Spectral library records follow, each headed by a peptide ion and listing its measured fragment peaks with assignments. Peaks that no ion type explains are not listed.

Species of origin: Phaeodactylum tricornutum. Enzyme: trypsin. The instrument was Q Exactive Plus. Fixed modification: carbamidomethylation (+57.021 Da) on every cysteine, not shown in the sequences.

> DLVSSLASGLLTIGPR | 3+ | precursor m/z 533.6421
175.069 0.02 (SS internal) / 175.118 0.10 (y1) / 187.107 0.03 (VS internal) / 187.143 0.09 (LT-CO internal) /
201.122 1.00 (a2) / 215.138 0.03 (LT internal) / 229.118 0.47 (b2) / 255.145 0.05 (y2-NH3) /
270.143 0.11 (SSL-H2O internal) / 272.169 0.04 (y2) / 288.154 0.06 (SSL internal) / 312.165 0.12 (y3-NH3) /
328.184 0.05 (b3) / 329.192 0.46 (y3) / 442.272 0.27 (y4) / 484.239 0.05 (b5-H2O) /
543.323 0.56 (y5) / 597.325 0.04 (b6-H2O) / 638.397 0.03 (y6-H2O) / 656.407 0.30 (y6) /
826.513 0.16 (y8) / 895.533 0.03 (y9-H2O) / 913.542 0.25 (y9) / 967.556 0.03 (y10-NH3) /
984.584 0.19 (y10)
How sure: 0.99

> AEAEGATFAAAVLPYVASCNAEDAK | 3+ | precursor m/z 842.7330
200.139 0.28 (y2-H2O) / 201.086 0.67 (b2) / 201.123 0.76 (y2-NH3) / 212.102 0.30 (GAT-H2O internal) /
218.150 0.29 (y2) / 230.114 0.16 (GAT internal) / 242.149 0.18 (AAV internal) / 244.130 0.13 (a3) /
258.109 0.12 (AEG internal) / 272.123 0.87 (b3) / 310.211 0.12 (VLP internal) / 360.192 0.38 (PYV internal) /
462.219 0.13 (y4) / 630.283 0.15 (b7) / 807.323 0.14 (y7) / 848.375 0.16 (b9) /
894.356 0.55 (y8) / 901.417 0.13 (b10-H2O) / 919.409 0.39 (b10) / 965.387 0.57 (y9) /
990.471 0.34 (b11) / 1064.472 0.42 (y10) / 1089.519 0.27 (b12) / 1227.548 0.12 (y11) /
1324.585 1.00 (y12)
How sure: 0.99

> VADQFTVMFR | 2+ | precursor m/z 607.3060
143.117 0.61 (a2) / 158.091 0.06 (y1-NH3) / 159.076 0.05 (AD-CO internal) / 171.112 0.51 (b2) /
173.128 0.06 (TV-CO internal) / 175.118 0.34 (y1) / 183.112 0.04 (TV-H2O internal) / 187.071 0.11 (AD internal) /
201.123 0.08 (TV internal) / 244.092 0.34 (DQ internal) / 249.122 0.04 (FT internal) / 286.139 0.19 (b3) /
305.159 0.10 (y2-NH3) / 315.129 0.15 (ADQ internal) / 322.186 0.17 (y2) / 391.159 0.04 (DQF internal) /
414.197 0.05 (b4) / 436.199 0.08 (y3-NH3) / 453.226 0.37 (y3) / 455.732 0.11 (y7-H2O++) /
462.196 0.04 (ADQF internal) / 552.295 0.33 (y4) / 644.307 0.03 (b6-H2O) / 653.342 1.00 (y5) /
782.396 0.06 (y6-H2O) / 800.410 0.99 (y6) / 910.458 0.04 (y7-H2O) / 911.442 0.24 (y7-NH3) /
928.468 0.45 (y7) / 1025.489 0.05 (y8-H2O) / 1026.471 0.08 (y8-NH3) / 1043.495 0.70 (y8) /
1096.526 0.04 (y9-H2O) / 1097.512 0.05 (y9-NH3) / 1114.534 0.36 (y9)
How sure: 0.99